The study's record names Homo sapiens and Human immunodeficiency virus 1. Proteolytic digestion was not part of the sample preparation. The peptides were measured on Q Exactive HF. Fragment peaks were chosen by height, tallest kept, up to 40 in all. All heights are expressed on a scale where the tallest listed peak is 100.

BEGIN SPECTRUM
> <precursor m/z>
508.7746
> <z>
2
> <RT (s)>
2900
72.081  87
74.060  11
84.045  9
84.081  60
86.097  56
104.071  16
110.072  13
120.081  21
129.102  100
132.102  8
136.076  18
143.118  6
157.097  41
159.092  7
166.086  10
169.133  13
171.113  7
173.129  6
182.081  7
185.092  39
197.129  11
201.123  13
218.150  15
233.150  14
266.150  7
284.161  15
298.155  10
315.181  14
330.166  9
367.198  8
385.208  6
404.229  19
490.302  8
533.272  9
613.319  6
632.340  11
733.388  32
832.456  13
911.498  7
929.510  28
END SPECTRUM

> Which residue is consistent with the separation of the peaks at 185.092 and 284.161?
Here the gap is 99.069, a match for valine (V) with its residue mass of 99.068.

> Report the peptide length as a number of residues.
It has 9 residues.

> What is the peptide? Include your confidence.
SPVTVEWKA, high

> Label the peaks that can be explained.
72.081 immonium V; 74.060 immonium T; 84.045 immonium E-H2O; 84.081 immonium K-NH3; 157.097 a2; 159.092 immonium W; 169.133 internal PV-CO; 185.092 b2; 197.129 internal PV; 201.123 y2-NH3; 218.150 y2; 266.150 b3-H2O; 284.161 b3; 315.181 internal WK; 330.166 internal TVE; 367.198 y6 2+; 385.208 b4; 404.229 y3; 533.272 y4; 613.319 b6; 632.340 y5; 733.388 y6; 832.456 y7; 911.498 y8-H2O; 929.510 y8

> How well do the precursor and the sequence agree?
The deviation from the calculated m/z of 508.7742 is +0.8 ppm.

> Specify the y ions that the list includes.
y2, y3, y4, y5, y6, y7 and y8.

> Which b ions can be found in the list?
b2, b3, b4 and b6.

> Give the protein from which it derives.
HLA class II histocompatibility antigen, DP beta 1 chain (HLA-DPB1, P04440, Homo sapiens), residues 209 to 217.